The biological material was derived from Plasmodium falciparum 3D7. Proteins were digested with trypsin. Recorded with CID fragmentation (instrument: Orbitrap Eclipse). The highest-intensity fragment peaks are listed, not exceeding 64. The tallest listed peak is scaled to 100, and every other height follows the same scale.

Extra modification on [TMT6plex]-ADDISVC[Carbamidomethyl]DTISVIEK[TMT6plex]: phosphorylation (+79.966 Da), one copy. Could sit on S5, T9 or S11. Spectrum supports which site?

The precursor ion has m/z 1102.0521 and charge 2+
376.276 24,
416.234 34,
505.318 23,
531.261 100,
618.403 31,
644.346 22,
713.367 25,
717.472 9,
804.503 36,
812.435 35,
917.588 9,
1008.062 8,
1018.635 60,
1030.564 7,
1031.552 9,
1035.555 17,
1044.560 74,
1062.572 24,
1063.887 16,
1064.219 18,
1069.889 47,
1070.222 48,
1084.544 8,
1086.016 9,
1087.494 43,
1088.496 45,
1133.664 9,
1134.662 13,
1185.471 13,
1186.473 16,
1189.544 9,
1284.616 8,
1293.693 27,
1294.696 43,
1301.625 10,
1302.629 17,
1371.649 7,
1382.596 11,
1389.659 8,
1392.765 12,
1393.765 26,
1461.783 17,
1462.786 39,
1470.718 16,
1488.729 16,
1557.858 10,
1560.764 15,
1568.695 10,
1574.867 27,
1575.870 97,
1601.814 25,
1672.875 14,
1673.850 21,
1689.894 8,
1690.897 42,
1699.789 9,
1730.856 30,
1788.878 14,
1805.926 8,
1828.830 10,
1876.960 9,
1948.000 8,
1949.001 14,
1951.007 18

Take y7 at 1018.635, b8 at 1185.471 and y9 at 1293.693: this evidence fits S5 and not T9. When tested against y5 at 804.503, y7 at 1018.635 and y9 at 1293.693, the placement at S5 holds and the placement at S11 does not. The site is S5: [TMT6plex]-ADDIS[Phospho]VC[Carbamidomethyl]DTISVIEK[TMT6plex].

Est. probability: 99%
Peak annotations:
531.261	b3
1018.635	y7
1088.496	b8-H3PO4 isotope
1087.494	b8-H3PO4
804.503	y5
812.435	b6-H3PO4
416.234	b2
618.403	y3
1574.867	y12-H3PO4
1293.693	y9
713.367	b5-H3PO4
376.276	y1
505.318	y2
644.346	b4
1461.783	y11-H3PO4
1186.473	b8 isotope
1185.471	b8
1392.765	y10
1301.625	b10-H3PO4
717.472	y4
917.588	y6
1133.664	y8
1689.894	y13-H3PO4